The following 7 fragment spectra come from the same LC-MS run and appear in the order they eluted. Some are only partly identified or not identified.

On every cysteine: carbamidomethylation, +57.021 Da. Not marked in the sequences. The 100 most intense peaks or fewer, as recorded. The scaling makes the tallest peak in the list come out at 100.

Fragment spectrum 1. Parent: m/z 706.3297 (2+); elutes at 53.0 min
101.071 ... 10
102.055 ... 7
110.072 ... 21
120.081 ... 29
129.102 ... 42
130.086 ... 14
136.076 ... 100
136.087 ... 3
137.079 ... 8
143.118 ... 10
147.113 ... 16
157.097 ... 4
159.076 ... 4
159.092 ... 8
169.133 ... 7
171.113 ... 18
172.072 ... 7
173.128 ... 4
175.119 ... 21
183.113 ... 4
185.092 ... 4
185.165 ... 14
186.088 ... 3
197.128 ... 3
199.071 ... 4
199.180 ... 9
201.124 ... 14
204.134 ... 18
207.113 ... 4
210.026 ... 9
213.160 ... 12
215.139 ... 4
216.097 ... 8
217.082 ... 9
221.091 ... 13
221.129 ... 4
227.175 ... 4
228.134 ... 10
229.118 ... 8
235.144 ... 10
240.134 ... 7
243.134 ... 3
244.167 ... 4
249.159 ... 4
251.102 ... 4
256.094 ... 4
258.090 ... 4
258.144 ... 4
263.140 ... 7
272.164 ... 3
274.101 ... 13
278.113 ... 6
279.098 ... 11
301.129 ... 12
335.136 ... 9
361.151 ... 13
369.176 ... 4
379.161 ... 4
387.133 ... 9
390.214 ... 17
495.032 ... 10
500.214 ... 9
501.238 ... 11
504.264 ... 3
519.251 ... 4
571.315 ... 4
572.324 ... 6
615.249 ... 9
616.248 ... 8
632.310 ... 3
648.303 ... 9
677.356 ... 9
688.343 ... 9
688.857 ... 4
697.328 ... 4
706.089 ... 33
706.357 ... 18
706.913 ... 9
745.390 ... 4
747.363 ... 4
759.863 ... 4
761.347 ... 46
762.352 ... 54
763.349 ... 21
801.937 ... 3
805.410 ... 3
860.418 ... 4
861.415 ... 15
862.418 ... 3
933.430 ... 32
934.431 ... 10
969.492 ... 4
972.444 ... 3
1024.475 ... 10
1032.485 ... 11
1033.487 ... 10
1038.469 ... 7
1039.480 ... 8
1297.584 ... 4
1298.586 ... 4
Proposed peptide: YGGTVGEVEEWGK with an M+1 precursor (prob. 99%)
Identified fragments: 102.055 (imm E); 129.102 (y1-H2O); 130.086 (y1-NH3); 136.076 (imm Y); 137.079 (imm Y 13C); 147.113 (y1); 159.092 (imm W); 204.134 (y2); 216.097 (int. GGT); 221.091 (b2); 240.134 (int. GTV-H2O); 258.144 (int. GTV); 278.113 (b3); 361.151 (b4-H2O); 379.161 (b4); 390.214 (y3); 501.238 (y4-H2O); 519.251 (y4); 648.303 (y5); 747.363 (y6); 933.430 (y8); 934.431 (y8 13C); 1032.485 (y9); 1033.487 (y9 13C)

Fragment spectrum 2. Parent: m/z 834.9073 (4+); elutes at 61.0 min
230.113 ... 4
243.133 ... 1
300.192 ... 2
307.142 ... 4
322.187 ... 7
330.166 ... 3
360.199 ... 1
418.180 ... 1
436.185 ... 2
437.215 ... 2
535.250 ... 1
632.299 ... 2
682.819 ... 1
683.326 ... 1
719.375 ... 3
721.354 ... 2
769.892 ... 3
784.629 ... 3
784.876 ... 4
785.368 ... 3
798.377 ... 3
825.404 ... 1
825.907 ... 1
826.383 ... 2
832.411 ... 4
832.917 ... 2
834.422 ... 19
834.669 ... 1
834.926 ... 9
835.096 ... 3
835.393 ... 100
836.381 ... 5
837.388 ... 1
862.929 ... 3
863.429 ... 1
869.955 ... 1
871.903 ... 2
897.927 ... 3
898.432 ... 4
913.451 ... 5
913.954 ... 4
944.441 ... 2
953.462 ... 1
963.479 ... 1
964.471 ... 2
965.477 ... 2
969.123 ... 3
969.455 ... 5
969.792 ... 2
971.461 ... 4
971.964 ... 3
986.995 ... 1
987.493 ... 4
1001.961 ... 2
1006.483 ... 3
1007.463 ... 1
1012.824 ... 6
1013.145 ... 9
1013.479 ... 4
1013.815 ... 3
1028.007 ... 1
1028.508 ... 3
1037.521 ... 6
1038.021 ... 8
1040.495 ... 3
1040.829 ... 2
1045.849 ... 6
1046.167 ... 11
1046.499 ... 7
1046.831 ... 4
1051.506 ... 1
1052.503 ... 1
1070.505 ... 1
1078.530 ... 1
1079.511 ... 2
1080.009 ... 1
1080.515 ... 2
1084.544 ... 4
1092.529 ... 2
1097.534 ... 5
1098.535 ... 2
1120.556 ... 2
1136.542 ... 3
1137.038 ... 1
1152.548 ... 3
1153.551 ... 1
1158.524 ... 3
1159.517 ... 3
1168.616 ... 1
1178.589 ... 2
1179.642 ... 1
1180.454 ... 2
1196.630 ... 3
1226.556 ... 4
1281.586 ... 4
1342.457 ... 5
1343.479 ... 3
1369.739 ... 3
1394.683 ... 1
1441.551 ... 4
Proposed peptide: TVVMGIRPENVHDSQMFIETSKDSVVECK with an M+1 precursor (prob. 99%)
Identified fragments: 300.192 (b3); 307.142 (y2); 418.180 (y3-H2O); 436.185 (y3); 535.250 (y4); 632.299 (y11-H2O^2); 721.354 (y6); 784.629 (y27^4); 784.876 (y27^4 13C); 832.411 (b15^2); 832.917 (b15^2 13C); 897.927 (b16^2); 898.432 (b16^2 13C); 944.441 (y16^2); 964.471 (y8); 965.477 (y8 13C); 969.123 (y25^3); 969.455 (y25^3 13C); 969.792 (y25^3 13C2); 971.461 (b17^2); 971.964 (b17^2 13C); 1001.961 (y17^2); 1012.824 (y26^3); 1028.007 (b18^2); 1028.508 (b18^2 13C); 1045.849 (y27^3); 1051.506 (y9); 1052.503 (y9 13C); 1070.505 (y18^2); 1092.529 (b19^2); 1152.548 (y10); 1153.551 (y10 13C); 1196.630 (b11); 1281.586 (y11); 1394.683 (y12)

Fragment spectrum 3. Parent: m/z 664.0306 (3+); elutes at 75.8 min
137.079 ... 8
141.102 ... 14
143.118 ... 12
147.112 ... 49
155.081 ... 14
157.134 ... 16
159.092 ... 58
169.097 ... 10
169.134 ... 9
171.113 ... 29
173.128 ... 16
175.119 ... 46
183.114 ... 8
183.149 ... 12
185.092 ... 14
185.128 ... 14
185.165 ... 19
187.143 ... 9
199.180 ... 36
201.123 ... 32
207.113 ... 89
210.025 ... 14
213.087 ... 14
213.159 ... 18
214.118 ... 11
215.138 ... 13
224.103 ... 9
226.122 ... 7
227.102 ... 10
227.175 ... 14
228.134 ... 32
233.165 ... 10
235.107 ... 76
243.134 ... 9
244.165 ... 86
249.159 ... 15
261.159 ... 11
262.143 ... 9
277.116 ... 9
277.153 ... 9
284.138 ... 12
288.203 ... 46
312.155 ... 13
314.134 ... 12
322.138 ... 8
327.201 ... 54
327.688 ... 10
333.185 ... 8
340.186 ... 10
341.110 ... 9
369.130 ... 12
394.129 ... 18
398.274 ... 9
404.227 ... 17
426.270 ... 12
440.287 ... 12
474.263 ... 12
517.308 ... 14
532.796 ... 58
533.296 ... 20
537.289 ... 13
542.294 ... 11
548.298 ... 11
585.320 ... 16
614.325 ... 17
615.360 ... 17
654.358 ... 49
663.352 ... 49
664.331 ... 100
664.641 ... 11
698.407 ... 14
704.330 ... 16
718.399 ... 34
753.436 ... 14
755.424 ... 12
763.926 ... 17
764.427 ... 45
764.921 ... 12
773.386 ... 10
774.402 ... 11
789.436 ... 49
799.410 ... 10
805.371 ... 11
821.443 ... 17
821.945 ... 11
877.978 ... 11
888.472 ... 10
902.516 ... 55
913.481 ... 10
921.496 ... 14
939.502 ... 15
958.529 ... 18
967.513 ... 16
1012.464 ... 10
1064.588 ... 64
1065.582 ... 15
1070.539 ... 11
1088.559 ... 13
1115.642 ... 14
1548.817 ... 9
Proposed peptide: YAIDPTKIETELGWKPK with an M+1 precursor (prob. 85%)
Identified fragments: 147.112 (y1); 159.092 (imm W); 207.113 (a2); 235.107 (b2); 244.165 (y2); 314.134 (int. DPT); 327.201 (int. PTK); 440.287 (int. PTKI); 615.360 (y5); 755.424 (y13-NH3^2); 763.926 (y13^2); 764.427 (y13^2 13C); 821.443 (y14^2); 821.945 (y14^2 13C); 877.978 (y15^2); 913.481 (b16-NH3^2); 958.529 (y8); 1070.539 (y9-NH3)

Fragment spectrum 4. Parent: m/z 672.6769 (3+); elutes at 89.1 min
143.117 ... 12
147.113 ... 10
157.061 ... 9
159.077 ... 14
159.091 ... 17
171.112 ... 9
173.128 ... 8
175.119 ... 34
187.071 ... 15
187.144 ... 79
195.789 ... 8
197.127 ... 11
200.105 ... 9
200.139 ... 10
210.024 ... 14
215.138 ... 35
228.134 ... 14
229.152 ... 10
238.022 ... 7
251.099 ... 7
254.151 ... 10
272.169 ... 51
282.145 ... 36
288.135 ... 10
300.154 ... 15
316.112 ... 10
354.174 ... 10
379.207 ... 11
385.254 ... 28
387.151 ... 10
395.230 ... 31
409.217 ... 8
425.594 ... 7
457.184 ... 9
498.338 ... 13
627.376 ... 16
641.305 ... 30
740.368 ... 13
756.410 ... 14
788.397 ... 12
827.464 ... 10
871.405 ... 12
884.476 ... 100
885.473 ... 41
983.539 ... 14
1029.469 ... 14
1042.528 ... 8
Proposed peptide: ADEAVAAGAEFVGAEELIPR with an M+1 precursor (prob. 99%)
Identified fragments: 159.077 (a2); 175.119 (y1); 187.071 (b2); 228.134 (int. VGA); 272.169 (y2); 282.145 (int. EAV-H2O); 300.154 (int. EAV); 316.112 (b3); 385.254 (y3); 387.151 (b4); 498.338 (y4); 627.376 (y5); 756.410 (y6); 827.464 (y7); 884.476 (y8); 885.473 (y8 13C); 983.539 (y9)

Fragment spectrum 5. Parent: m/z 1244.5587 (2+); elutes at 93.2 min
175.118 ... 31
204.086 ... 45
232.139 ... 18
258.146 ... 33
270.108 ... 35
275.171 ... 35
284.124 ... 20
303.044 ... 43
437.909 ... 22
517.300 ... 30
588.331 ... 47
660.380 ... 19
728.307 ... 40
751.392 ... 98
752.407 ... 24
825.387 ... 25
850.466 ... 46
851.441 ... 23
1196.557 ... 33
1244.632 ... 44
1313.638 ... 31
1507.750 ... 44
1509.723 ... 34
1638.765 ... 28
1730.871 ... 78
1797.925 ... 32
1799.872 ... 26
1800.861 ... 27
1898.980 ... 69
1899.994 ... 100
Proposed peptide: AYGPDGCQMTDDAAAIVYAEIQK with an M+1 precursor (prob. 70%) / AYGPDGCQ(+0.98)MTDDAAAIVYAEIQK (prob. 15%)
The extra dalton could be deamidation or an isotope peak.
Identified fragments, taking the likeliest candidate: 258.146 (y2-NH3); 270.108 (int. GPD); 275.171 (y2); 517.300 (y4); 588.331 (y5); 751.392 (y6); 850.466 (y7); 1507.750 (y14); 1638.765 (y15)

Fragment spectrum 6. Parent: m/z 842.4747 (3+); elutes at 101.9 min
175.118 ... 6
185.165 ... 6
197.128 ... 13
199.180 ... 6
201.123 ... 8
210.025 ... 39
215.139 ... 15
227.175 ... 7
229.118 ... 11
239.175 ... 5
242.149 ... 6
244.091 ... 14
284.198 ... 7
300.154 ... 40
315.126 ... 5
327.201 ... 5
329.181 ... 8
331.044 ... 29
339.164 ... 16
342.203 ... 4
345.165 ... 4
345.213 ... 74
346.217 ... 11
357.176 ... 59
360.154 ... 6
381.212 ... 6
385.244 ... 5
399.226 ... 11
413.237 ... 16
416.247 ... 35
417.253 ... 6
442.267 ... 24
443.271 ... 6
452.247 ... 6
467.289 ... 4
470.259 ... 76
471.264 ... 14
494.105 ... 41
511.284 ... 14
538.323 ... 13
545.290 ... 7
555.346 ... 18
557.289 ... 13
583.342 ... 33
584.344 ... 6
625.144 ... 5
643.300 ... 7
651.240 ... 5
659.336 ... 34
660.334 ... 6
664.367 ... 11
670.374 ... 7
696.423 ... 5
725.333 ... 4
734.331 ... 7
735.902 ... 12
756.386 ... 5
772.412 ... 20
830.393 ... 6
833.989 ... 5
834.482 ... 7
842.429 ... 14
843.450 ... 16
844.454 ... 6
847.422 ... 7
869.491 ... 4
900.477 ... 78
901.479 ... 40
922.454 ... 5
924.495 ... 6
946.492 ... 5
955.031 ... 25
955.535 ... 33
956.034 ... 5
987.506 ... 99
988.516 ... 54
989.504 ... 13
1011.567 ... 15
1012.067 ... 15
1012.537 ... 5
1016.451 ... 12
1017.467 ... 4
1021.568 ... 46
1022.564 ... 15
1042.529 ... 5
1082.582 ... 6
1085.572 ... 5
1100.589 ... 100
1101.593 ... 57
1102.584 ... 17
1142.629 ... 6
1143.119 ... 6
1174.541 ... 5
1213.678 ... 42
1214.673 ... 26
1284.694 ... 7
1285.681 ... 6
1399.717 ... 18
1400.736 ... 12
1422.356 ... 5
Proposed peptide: ISIRDTRGIIDAILSGAINEAPTK with an M+1 precursor (prob. 99%)
Identified fragments: 201.123 (b2); 242.149 (int. GAI); 284.198 (int. GII); 300.154 (int. IDA); 315.126 (int. NEA); 327.201 (y3-H2O); 329.181 (int. LSGA); 339.164 (int. INE-H2O); 342.203 (int. IID); 345.213 (y3); 346.217 (y3 13C); 357.176 (int. INE); 385.244 (int. AILS); 399.226 (y4-NH3); 413.237 (b7-NH3^2); 416.247 (y4); 417.253 (y4 13C); 545.290 (y5); 659.336 (y6); 660.334 (y6 13C); 772.412 (y7); 900.477 (y9); 901.479 (y9 13C); 987.506 (y10); 988.516 (y10 13C); 1082.582 (y11-H2O); 1100.589 (y11); 1101.593 (y11 13C); 1213.678 (y12); 1214.673 (y12 13C); 1284.694 (y13); 1399.717 (y14)

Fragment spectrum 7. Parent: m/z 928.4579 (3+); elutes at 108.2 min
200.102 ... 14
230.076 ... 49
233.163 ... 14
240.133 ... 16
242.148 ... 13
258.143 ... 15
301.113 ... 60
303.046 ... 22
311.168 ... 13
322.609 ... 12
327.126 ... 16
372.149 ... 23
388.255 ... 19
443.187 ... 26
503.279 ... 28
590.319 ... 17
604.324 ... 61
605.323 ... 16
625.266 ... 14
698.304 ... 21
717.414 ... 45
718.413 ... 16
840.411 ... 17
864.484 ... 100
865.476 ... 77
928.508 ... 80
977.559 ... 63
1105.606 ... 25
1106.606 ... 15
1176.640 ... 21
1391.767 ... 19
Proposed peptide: DNAAATTAFQN(+0.98)GDIDVAQIFITDLQK with an M+2 precursor (prob. 80%)
Identified fragments: 200.102 (int. AQ); 230.076 (b2); 242.148 (int. QI); 258.143 (y2-NH3); 301.113 (b3); 372.149 (b4); 388.255 (y3); 443.187 (b5); 503.279 (y4); 604.324 (y5); 605.323 (y5 13C); 698.304 (b8-H2O); 717.414 (y6); 718.413 (y6 13C); 864.484 (y7); 977.559 (y8); 1105.606 (y9); 1106.606 (y9 13C); 1176.640 (y10)

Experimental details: Proteins were proteolysed with trypsin. Which instrument? Q Exactive HF.